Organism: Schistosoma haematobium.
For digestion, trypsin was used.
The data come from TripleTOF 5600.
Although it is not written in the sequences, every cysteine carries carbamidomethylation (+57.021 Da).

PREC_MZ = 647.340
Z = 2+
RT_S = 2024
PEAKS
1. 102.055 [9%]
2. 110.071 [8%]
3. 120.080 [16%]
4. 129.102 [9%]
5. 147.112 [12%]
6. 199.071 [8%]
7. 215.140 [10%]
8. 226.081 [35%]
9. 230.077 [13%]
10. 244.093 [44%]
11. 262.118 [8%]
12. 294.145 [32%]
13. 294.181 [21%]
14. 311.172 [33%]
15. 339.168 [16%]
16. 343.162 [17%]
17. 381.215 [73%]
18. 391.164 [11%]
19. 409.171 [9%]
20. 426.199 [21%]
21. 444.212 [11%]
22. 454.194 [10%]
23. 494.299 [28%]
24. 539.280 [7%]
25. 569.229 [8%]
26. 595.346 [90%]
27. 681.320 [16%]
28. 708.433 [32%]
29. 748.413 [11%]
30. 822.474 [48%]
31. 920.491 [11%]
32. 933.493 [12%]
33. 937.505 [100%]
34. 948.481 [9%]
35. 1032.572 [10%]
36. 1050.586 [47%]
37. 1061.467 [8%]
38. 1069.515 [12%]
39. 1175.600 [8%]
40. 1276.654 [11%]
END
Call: ENIDNITISFK
Conf.: 99%
PTMs: none
Formula: C57H92N14O20
Theoretical neutral mass: 1292.6612 Da
Intensity explained: 75%
Bond coverage: 9 of 10
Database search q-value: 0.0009
Source protein: Glucose-6-phosphate 1-dehydrogenase (G6PD_1, A0A922LW51)
Observed mass: 1292.665 Da
Order taken from the database: E1-N2
Peak identities: 102.055 (a1); 120.080 (immonium F); 129.102 (y1-H2O); 147.112 (y1); 215.140 (int(IT)); 226.081 (b2-H2O); 230.077 (int(DN)); 244.093 (b2); 294.181 (y2); 339.168 (b3-H2O); 343.162 (int(NID)); 381.215 (y3); 444.212 (int(DNIT)); 454.194 (b4-H2O); 494.299 (y4); 595.346 (y5); 681.320 (b6-H2O); 708.433 (y6); 822.474 (y7); 937.505 (y8); 1032.572 (y9-H2O); 1050.586 (y9)